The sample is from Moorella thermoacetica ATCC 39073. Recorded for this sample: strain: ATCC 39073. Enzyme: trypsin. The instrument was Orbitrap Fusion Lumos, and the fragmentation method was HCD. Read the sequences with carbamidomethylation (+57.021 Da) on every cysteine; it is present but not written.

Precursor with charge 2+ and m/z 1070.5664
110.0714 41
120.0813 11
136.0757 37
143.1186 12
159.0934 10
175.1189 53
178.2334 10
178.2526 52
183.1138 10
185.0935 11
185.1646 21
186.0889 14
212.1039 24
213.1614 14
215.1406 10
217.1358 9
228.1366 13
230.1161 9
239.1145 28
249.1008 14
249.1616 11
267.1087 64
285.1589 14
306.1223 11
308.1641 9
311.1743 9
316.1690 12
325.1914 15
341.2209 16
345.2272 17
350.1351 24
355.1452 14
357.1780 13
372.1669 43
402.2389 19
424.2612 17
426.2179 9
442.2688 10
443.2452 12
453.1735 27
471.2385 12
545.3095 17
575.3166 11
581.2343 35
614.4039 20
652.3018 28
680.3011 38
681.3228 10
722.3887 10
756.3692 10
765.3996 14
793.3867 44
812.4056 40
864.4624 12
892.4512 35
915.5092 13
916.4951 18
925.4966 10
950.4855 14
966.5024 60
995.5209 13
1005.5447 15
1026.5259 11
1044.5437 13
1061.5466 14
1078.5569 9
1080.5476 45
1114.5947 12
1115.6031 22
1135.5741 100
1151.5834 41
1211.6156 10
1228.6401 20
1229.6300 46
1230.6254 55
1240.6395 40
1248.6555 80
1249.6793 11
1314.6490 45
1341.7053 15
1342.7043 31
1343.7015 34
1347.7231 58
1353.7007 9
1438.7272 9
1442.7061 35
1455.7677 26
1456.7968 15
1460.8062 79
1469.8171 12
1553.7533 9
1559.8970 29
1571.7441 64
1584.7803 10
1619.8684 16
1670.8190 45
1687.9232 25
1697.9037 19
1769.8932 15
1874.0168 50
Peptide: HEGEQVLVIGQYLEQLER (confidence 0.90)
Molecular formula: C94H150N26O31; Monoisotopic mass: 2139.0960 Da; Error: +10.4 ppm; Intensity explained: 47%; Bond coverage: 12 of 17; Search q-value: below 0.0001; Neutral mass: 2139.118 Da
Fragment matches: y(9) 1135.5741; y(10) 1248.6555; y(12) 1460.8062; b(2) 267.1087; y(11) 1347.7231; y(10)-18 1230.6254; y(1) 175.1189; y(16) 1874.0168; b(7) 793.3867; Imm-H 110.0714; b(6) 680.3011; Imm-Y 136.0757; b(8) 892.4512; b(5) 581.2343; y(13) 1559.8970; a(2) 239.1145; a(6) 652.3018; b(4) 453.1735; y(14) 1687.9232; VL-28 internal 185.1646; y(4) 545.3095; QVL internal 341.2209; b(9) 1005.5447; y(7) 950.4855; GQ internal 186.0889; b(2)-18 249.1008; VL internal 213.1614; parent-18^2+ 1061.5466; QV internal 228.1366; EQV internal 357.1780; b(10)-18 1044.5437; a(8) 864.4624; b(3)-18 306.1223; y(12)-17^2+ 722.3887; y(8) 1078.5569; b(12) 1353.7007
Likely interfering peptide: WGQVVEQYANPFFTEAVR [z=2] - y(3) 345.2272; b(3) 372.1669; b(4) 471.2385; y(5) 575.3166; y(8) 966.5024; y(9) 1080.5476; y(10) 1151.5834; y(11) 1314.6490; y(12) 1442.7061; y(13) 1571.7441; y(14) 1670.8190; y(15) 1769.8932